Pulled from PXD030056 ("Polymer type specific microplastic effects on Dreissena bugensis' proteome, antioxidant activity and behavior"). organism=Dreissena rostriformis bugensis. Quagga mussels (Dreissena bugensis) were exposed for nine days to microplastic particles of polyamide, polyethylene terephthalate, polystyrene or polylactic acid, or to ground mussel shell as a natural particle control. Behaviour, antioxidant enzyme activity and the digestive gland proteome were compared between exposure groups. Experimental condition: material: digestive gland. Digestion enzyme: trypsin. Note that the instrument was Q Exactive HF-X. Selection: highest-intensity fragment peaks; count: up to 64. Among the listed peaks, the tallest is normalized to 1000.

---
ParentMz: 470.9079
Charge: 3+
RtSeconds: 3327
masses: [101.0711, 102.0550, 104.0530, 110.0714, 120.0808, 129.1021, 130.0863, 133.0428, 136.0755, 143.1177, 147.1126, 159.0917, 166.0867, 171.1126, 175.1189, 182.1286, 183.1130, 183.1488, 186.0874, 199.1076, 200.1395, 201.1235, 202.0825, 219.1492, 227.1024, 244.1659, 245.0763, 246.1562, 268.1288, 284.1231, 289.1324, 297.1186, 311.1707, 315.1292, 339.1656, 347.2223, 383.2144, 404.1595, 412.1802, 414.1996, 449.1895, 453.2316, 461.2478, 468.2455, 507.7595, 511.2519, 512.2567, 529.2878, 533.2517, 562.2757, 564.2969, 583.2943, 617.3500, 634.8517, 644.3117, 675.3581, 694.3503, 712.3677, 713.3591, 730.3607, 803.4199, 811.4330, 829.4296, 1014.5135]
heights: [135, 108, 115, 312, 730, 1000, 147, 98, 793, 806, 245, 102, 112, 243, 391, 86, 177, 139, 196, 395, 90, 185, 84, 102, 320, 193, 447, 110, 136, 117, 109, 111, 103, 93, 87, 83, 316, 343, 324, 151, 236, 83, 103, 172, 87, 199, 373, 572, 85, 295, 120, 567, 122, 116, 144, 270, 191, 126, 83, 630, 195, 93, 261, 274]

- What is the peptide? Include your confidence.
  AVPDAQVFAEHAR, 0.99

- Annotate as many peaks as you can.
  175.12 = y1+; 246.16 = y2+; 383.21 = y3+; 512.26 = y4+; 583.29 = y5+; 730.36 = y6+; 829.43 = y7+; 171.11 = b2+; 143.12 = a2+; 284.12 = internal PDA; 315.13 = internal DAQ; 412.18 = internal PDAQ; 414.20 = internal DAQV; 511.25 = internal PDAQV; 101.07 = Imm-Q; 102.06 = Imm-E; 110.07 = Imm-H; 120.08 = Imm-F

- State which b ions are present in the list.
  b2.